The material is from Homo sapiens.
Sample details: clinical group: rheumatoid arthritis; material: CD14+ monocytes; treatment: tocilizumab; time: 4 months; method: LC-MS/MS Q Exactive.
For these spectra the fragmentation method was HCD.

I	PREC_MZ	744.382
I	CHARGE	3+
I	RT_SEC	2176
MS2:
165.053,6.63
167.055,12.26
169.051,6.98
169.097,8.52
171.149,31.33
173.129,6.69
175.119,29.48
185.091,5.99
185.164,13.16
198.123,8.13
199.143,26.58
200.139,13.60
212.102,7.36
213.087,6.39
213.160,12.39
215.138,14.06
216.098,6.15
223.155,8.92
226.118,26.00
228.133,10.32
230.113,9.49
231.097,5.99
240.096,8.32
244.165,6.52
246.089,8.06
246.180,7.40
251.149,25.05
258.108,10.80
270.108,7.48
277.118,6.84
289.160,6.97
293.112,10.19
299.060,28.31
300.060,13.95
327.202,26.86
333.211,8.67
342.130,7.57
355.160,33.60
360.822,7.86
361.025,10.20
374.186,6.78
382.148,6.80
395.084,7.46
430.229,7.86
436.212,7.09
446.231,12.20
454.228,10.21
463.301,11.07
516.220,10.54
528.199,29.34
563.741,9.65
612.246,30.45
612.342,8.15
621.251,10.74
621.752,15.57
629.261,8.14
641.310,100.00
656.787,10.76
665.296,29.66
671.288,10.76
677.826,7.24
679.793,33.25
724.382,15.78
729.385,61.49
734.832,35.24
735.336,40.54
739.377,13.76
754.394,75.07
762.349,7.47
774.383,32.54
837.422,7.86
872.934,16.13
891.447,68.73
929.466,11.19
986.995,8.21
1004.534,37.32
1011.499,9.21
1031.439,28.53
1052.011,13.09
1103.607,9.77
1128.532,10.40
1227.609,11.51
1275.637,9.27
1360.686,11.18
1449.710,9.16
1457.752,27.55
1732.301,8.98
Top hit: KMNLASEPQEVLHIGSAHNR (confident, 99%)
Modified residues: none | Chemical formula: C94H155N31O30S | Monoisotopic mass: 2230.1277 Da | Share of listed intensity explained: 43% | Protein: PDZ and LIM domain protein 1 (PDLIM1, O00151) | Position in protein: 103-122 | Observed mass: 2230.124 Da | Stretches of unproven order: M2-N3, S6-E7, Q9-E10, G15-H18
Assignments: 641.310: y6, 754.394: y7, 891.447: y8, 729.385: y13++, 1004.534: y9, 355.160: int(EPQ), 774.383: b7, 175.119: y1, 1457.752: y13, 872.934: y16++, 739.377: b13++, 1052.011: y19++, 446.231: y8++, 1227.609: b11, 929.466: y17++, 1360.686: y12, 463.301: int(VLHI), 1128.532: b10, 454.228: int(PQEV), 1103.607: y10, 837.422: y15++, 436.212: b8++, 289.160: y2, 374.186: b3, 216.098: int(GSA)